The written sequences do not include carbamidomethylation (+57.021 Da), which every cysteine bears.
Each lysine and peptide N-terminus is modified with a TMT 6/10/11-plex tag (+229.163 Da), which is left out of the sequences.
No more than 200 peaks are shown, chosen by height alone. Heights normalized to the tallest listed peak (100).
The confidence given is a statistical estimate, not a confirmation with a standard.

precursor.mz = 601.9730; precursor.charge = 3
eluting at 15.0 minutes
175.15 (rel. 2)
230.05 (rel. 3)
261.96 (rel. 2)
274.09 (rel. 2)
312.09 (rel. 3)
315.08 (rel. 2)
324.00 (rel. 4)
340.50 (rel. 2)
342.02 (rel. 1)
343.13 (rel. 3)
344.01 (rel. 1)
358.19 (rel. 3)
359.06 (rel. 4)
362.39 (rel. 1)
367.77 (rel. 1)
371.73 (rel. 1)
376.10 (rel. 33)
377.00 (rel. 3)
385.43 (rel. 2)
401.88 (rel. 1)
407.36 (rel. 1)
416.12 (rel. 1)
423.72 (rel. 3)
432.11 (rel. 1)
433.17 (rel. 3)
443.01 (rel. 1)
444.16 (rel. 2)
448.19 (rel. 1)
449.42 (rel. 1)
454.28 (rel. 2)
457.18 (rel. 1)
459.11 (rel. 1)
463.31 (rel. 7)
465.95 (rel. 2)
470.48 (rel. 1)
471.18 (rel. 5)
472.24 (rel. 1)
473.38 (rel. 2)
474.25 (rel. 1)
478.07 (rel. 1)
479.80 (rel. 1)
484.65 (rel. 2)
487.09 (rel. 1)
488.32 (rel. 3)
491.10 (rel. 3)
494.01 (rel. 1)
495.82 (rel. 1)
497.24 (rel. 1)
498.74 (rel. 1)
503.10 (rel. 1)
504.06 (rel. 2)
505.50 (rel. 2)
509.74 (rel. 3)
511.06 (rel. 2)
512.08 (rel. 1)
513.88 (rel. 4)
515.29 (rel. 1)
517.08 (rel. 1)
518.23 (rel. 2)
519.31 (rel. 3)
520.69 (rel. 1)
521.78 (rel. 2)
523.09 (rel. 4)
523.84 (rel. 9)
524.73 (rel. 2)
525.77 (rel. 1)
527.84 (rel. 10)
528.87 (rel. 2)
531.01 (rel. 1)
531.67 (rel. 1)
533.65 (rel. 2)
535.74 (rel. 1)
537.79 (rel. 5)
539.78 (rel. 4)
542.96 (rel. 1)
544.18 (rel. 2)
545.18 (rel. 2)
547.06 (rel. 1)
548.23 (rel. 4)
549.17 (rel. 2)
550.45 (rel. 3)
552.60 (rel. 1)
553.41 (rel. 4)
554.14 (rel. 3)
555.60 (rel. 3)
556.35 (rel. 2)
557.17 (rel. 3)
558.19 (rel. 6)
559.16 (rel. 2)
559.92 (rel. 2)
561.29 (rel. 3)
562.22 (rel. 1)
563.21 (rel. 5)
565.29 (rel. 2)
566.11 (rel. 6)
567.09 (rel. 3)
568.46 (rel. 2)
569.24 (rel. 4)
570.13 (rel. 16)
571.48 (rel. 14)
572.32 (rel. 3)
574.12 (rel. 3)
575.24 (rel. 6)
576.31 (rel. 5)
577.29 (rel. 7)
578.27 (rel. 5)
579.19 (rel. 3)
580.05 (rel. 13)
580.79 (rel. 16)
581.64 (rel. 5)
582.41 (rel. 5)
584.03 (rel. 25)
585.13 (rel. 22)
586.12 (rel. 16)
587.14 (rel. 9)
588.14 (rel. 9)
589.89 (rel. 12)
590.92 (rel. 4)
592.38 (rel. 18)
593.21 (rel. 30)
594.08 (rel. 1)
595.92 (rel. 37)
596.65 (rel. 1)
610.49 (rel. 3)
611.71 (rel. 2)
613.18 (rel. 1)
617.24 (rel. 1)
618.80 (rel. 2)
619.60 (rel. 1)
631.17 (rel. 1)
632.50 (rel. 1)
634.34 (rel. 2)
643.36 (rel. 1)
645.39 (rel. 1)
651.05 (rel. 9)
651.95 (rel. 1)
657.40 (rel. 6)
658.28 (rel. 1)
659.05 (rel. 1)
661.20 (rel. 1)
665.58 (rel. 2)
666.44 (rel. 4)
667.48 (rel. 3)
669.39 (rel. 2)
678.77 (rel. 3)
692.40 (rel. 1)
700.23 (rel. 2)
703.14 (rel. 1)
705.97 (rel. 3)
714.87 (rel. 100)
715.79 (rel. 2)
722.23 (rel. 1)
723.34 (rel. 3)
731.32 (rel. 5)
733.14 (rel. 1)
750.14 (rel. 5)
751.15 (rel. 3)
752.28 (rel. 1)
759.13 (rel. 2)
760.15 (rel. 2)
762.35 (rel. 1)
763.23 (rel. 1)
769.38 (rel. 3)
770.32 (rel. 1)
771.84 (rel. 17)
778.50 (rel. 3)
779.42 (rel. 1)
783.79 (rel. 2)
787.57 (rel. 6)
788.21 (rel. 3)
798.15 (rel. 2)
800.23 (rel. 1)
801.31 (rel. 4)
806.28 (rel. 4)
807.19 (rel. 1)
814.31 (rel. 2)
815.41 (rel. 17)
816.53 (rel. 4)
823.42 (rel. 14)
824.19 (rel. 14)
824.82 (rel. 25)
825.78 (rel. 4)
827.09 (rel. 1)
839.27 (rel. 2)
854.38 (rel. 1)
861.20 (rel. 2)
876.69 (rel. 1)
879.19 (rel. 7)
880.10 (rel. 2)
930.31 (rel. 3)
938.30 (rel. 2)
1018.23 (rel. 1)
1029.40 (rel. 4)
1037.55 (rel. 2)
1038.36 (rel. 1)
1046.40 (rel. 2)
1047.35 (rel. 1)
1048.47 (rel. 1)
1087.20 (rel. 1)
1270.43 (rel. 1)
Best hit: LQNPSREVCDNSR, high, 99%
PTMs: only the fixed ones; Elemental formula: C69[13C]4H123N24[15N]O26S; Calculated monoisotopic mass: 1802.8896 Da; Backbone bonds with an ion: 10 of 12; Protein's organism: Homo sapiens; Measured neutral mass: 1802.897 Da; Residues whose order the peaks leave open: N3-S5
What each peak is:
- 315.08: a1
- 343.13: b1
- 376.10: y3
- 377.00: y3 13C
- 471.18: b2
- 472.24: b2 13C
- 491.10: y4
- 527.84: b7++
- 557.17: a3
- 595.92: precursor-H2O+++
- 651.05: y5
- 651.95: y5 13C
- 714.87: b10++
- 750.14: y6
- 751.15: y6 13C
- 769.38: b5
- 770.32: b5 13C
- 771.84: b11++
- 815.41: b12++
- 879.19: y7
- 880.10: y7 13C

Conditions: Organism(s): Homo sapiens. The peptides result from digestion with trypsin. Spectra from Orbitrap Fusion Lumos, fragmentation method CID. Fragment m/z values are accurate only to about 0.5.